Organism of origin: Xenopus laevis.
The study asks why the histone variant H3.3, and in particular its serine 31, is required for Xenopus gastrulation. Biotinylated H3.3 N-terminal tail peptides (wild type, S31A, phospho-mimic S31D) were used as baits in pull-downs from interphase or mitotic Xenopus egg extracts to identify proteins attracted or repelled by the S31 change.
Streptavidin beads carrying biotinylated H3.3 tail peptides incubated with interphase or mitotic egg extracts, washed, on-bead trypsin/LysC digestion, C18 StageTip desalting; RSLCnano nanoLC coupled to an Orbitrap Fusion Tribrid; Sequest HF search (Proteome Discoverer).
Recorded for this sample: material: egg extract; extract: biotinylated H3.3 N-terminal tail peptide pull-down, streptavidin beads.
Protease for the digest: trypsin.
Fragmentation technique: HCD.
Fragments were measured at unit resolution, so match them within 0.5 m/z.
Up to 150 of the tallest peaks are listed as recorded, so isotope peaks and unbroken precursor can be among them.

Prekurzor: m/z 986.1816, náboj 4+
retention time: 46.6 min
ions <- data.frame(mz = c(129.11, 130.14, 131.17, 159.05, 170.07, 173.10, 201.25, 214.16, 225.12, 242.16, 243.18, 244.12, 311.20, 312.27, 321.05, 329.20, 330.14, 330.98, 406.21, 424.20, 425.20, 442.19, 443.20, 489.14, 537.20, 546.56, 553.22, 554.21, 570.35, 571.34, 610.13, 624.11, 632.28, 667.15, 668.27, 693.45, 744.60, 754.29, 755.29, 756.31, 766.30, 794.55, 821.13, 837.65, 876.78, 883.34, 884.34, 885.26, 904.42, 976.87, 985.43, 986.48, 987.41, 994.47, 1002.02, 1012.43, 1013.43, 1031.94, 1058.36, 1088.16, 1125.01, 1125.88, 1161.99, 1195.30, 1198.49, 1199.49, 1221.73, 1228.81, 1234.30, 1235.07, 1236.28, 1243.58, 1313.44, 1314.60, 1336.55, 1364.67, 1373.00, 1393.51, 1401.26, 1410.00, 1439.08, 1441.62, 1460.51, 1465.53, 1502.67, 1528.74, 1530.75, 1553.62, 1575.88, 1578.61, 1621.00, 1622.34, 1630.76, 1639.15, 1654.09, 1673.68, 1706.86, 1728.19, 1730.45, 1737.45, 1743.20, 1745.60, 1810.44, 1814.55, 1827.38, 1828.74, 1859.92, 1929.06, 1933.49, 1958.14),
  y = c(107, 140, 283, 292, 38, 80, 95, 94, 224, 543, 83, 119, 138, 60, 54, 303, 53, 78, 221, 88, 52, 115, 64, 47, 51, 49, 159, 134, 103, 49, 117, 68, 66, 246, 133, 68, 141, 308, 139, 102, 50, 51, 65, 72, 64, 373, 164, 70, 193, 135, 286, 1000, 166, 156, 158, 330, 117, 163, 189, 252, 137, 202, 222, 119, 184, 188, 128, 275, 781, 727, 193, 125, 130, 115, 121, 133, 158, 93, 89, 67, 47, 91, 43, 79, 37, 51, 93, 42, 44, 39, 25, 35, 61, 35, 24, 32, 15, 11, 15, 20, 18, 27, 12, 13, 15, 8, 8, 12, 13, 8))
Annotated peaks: 406.21: y4, 553.22: y5 +F, 610.13: y6 +G, 667.15: y7 +G, 754.29: y8 +S, 883.34: y9 +E, 1012.43: y10 +E, 1198.49: y11 +W, 1313.44: y12 +D, 1441.62: y14 +GA, 1221.73: y22++, 1336.55: y24++ +DD, 1401.26: y25++ +E, 1234.30: y33+++, 242.16: b2 +LQ, 329.20: b3 +S, 570.35: b5 +LQ, 693.45: b12++, 1373.00: b24++, 129.11: y1-H2O, 130.14: y1-NH3, 244.12: y2-H2O, 225.12: b2-NH3, 311.20: b3-H2O, 424.20: b4-H2O, 214.16: a2, 442.19: b4 or y9++, 1058.36: y28+++ or b18++, 159.05: immonium W, 668.27: y7 M+1, 755.29: y8 M+1, 884.34: y9 M+1, 1314.60: y12 M+1
Possible peptides:
1. LQSLQISNEKEDDENENKEEQGADWEESGGFGSDK - 0.99
Mods: none | Formula: C162H245N45O70 | Monoisotopic mass: 3940.6995 Da | Precursor error: -0.6 ppm | Bonds covered: 17 of 34 | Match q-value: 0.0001 | Precursor neutral mass: 3940.697 Da